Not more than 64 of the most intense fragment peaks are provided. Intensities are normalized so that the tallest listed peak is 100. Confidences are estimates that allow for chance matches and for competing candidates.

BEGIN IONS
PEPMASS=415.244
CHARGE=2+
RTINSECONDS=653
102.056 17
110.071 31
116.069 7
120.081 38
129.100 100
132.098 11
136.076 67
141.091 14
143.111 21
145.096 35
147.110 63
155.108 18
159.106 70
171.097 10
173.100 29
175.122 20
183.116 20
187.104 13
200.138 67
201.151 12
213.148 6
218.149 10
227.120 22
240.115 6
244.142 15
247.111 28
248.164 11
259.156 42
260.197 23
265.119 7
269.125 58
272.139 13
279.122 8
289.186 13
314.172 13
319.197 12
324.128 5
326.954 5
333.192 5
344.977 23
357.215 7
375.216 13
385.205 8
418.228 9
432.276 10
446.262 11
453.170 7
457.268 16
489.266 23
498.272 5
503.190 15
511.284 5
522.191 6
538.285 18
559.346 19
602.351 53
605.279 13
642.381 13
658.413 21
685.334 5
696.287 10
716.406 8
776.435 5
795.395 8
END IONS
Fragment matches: 147.11 y1; 218.15 y2; 289.19 y3; 418.23 y4; 489.27 y5; 602.35 y6; 200.14 a2; 102.06 imm. E
Proposed sequence: NILAEAAK (prob. 98%)
PTMs: none
Molecular formula: C36H64N10O12
Measured neutral mass: 828.473 Da
Stretches of unproven order: N1-I2

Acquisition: Digestion of the proteins employed trypsin.